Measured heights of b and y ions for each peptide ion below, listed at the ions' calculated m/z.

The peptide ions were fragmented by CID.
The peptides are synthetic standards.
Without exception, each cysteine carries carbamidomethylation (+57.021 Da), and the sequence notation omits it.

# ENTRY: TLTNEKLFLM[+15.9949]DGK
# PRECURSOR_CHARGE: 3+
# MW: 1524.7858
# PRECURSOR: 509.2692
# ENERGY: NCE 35
M/Z, rel_int, assignment
147.113, 1, y1
160.084, 1, y3(2+)
204.134, 4, y2
215.139, 8, b2
233.602, 1, y4(2+)
290.144, 1, y5(2+)
316.187, 1, b3
319.161, 1, y3
344.187, 1, b6(2+)
363.678, 1, y6(2+)
400.729, 1, b7(2+)
420.220, 1, y7(2+)
430.230, 1, b4
466.197, 2, y4
474.263, 1, b8(2+)
484.268, 1, y8(2+)
548.789, 1, y9(2+)
559.272, 1, b5
579.281, 3, y5
604.323, 1, b10(2+)
605.810, 6, y10(2+)
656.334, 100, y11(2+)
661.837, 5, b11(2+)
687.367, 1, b6
690.347, 3, b12(2+)
712.876, 2, y12(2+)
726.349, 2, y6
800.451, 1, b7
839.433, 1, y7
947.520, 1, b8
967.528, 1, y8
1060.604, 1, b9
$$$$

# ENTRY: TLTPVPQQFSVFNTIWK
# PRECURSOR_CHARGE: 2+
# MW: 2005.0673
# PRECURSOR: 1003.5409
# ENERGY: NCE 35
M/Z, rel_int, assignment
316.187, 1, b3
333.192, 2, y2
413.239, 1, b4
446.276, 1, y3
512.308, 9, b5
547.324, 1, y4
661.367, 3, y5
737.419, 1, b7
747.891, 55, y12(2+)
797.425, 2, y13(2+)
808.435, 6, y6
845.951, 100, y14(2+)
865.478, 1, b8
896.475, 51, y15(2+)
907.504, 2, y7
994.536, 24, y8
1012.546, 1, b9
1099.578, 1, b10
1141.604, 5, y9
1198.647, 2, b11
1269.663, 3, y10
1345.715, 1, b12
1397.721, 1, y11
1459.758, 1, b13
1494.774, 51, y12
1560.806, 1, b14
1593.842, 1, y13
1673.890, 1, b15
1690.895, 4, y14
1791.943, 1, y15
1859.969, 1, b16
$$$$

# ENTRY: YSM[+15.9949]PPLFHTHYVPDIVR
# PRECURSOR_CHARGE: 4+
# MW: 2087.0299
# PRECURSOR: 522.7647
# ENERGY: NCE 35
M/Z, rel_int, assignment
175.119, 1, y1
194.139, 1, y3(2+)
251.103, 4, b2
274.187, 2, y2
300.179, 95, y5(2+)
349.713, 2, y6(2+)
367.201, 1, y9(3+)
387.271, 9, y3
398.138, 3, b3
412.888, 1, y10(3+)
431.245, 1, y7(2+)
461.910, 1, y11(3+)
495.191, 2, b4
495.231, 2, b8(2+)
499.605, 1, y12(3+)
499.775, 1, y8(2+)
502.298, 13, y4
529.587, 1, b13(3+)
531.956, 1, y13(3+)
545.755, 1, b9(2+)
550.298, 1, y9(2+)
567.929, 2, b14(3+)
592.244, 2, b5
599.351, 100, y5
605.624, 2, b15(3+)
613.319, 38, y15(3+)
614.284, 21, b10(2+)
618.828, 3, y10(2+)
642.329, 4, y16(3+)
692.362, 3, y11(2+)
695.816, 49, b11(2+)
698.420, 2, y6
705.328, 1, b6
745.350, 86, b12(2+)
748.904, 1, y12(2+)
797.430, 2, y13(2+)
845.957, 7, y14(2+)
851.390, 1, b14(2+)
852.396, 1, b7
861.483, 1, y7
907.932, 1, b15(2+)
989.455, 1, b8
998.542, 1, y8
1090.503, 1, b9
1227.562, 1, b10
$$$$

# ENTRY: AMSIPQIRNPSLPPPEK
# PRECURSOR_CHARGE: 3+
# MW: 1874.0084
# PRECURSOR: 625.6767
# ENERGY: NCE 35
M/Z, rel_int, assignment
187.108, 1, y3(2+)
203.085, 3, b2
276.155, 1, y2
284.160, 1, y5(2+)
290.117, 3, b3
373.208, 1, y3
384.219, 1, y7(2+)
403.201, 5, b4
432.745, 3, y8(2+)
449.252, 1, b8(2+)
470.261, 1, y4
489.766, 1, y9(2+)
500.254, 1, b5
506.274, 1, b9(2+)
554.800, 1, b10(2+)
567.314, 15, y5
598.316, 6, b11(2+)
628.312, 1, b6
654.858, 5, b12(2+)
680.398, 3, y6
688.388, 1, y12(2+)
703.385, 1, b13(2+)
736.915, 100, y13(2+)
741.396, 1, b7
751.911, 1, b14(2+)
767.430, 1, y7
793.457, 6, y14(2+)
800.437, 1, b15(2+)
836.973, 58, y15(2+)
864.483, 2, y8
864.959, 2, b16(2+)
897.497, 1, b8
902.493, 1, y16(2+)
978.525, 1, y9
1011.540, 1, b9
1108.593, 1, b10
1134.627, 1, y10
1195.625, 1, b11
1308.709, 1, b12
$$$$

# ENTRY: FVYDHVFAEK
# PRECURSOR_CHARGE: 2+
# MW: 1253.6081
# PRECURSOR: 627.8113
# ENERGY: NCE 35
M/Z, rel_int, assignment
247.144, 15, b2
276.155, 2, y2
297.168, 1, y5(2+)
347.193, 7, y3
365.698, 13, y6(2+)
381.184, 1, b6(2+)
410.207, 2, b3
423.211, 3, y7(2+)
454.719, 1, b7(2+)
490.237, 1, b8(2+)
494.261, 20, y4
504.743, 100, y8(2+)
525.234, 5, b4
554.277, 23, y9(2+)
554.759, 23, b9(2+)
593.329, 14, y5
662.293, 8, b5
730.388, 26, y6
761.362, 13, b6
845.415, 28, y7
908.430, 8, b7
979.467, 7, b8
1008.479, 85, y8
1107.547, 2, y9
1108.510, 13, b9
$$$$

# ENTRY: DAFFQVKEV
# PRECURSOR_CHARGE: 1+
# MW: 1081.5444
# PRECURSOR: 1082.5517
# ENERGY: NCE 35
M/Z, rel_int, assignment
334.140, 6, b3
375.224, 9, y3
474.292, 8, y4
481.208, 7, b4
602.351, 10, y5
609.267, 15, b5
708.335, 48, b6
749.419, 10, y6
836.430, 4, b7
896.488, 7, y7
965.473, 100, b8
967.525, 18, y8
$$$$

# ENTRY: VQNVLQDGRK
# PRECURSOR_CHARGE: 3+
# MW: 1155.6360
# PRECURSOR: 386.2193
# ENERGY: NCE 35
M/Z, rel_int, assignment
147.113, 1, y1
152.111, 1, y2(2+)
180.621, 1, y3(2+)
228.134, 10, b2
238.135, 1, y4(2+)
302.164, 1, y5(2+)
303.214, 1, y2
342.177, 1, b3
358.706, 5, y6(2+)
360.235, 2, y3
408.240, 4, y7(2+)
441.246, 3, b4
465.262, 100, y8(2+)
475.262, 3, y4
505.773, 1, b9(2+)
529.291, 34, y9(2+)
554.330, 1, b5
603.321, 2, y5
682.388, 1, b6
716.405, 2, y6
797.415, 1, b7
815.473, 1, y7
929.516, 1, y8
$$$$

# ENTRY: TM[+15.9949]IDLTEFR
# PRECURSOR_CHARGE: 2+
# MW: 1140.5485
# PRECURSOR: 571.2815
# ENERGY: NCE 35
M/Z, rel_int, assignment
175.119, 3, y1
249.090, 32, b2
322.187, 18, y2
333.184, 1, y5(2+)
362.174, 17, b3
447.240, 2, y7(2+)
451.230, 13, y3
477.201, 12, b4
520.758, 12, y8(2+)
552.278, 33, y4
590.285, 7, b5
665.362, 16, y5
691.333, 4, b6
780.389, 57, y6
820.376, 7, b7
893.473, 100, y7
967.444, 4, b8
1040.508, 2, y8
$$$$

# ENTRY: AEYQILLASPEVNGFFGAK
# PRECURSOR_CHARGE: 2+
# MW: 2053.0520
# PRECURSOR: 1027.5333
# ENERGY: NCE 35
M/Z, rel_int, assignment
364.150, 1, b3
422.240, 4, y4
492.209, 1, b4
569.308, 2, y5
605.293, 4, b5
612.306, 1, y12(2+)
626.330, 4, y6
718.377, 10, b6
725.390, 1, y14(2+)
740.373, 9, y7
831.461, 26, b7
839.441, 4, y8
845.962, 2, y16(2+)
902.498, 48, b8
927.493, 2, y17(2+)
968.484, 2, y9
989.530, 40, b9
1065.536, 86, y10
1086.583, 1, b10
1152.568, 100, y11
1215.626, 1, b11
1223.605, 44, y12
1314.694, 3, b12
1336.690, 16, y13
1428.737, 2, b13
1449.774, 10, y14
1485.758, 1, b14
1562.858, 2, y15
1632.827, 4, b15
1690.916, 1, y16
1779.895, 2, b16
1836.917, 1, b17
1853.980, 1, y17
1907.954, 1, b18
$$$$

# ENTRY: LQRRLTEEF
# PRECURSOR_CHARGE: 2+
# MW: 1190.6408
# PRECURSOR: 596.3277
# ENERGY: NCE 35
M/Z, rel_int, assignment
166.086, 1, y1
242.150, 4, b2
277.680, 10, b4(2+)
295.129, 2, y2
334.222, 2, b5(2+)
384.746, 9, b6(2+)
398.251, 5, b3
424.171, 4, y3
449.267, 87, b7(2+)
475.756, 10, y7(2+)
513.788, 100, b8(2+)
525.219, 2, y4
539.786, 7, y8(2+)
554.352, 8, b4
638.303, 2, y5
667.436, 2, b5
768.484, 5, b6
794.404, 13, y6
897.526, 2, b7
950.505, 1, y7
1026.569, 1, b8
1078.564, 1, y8
$$$$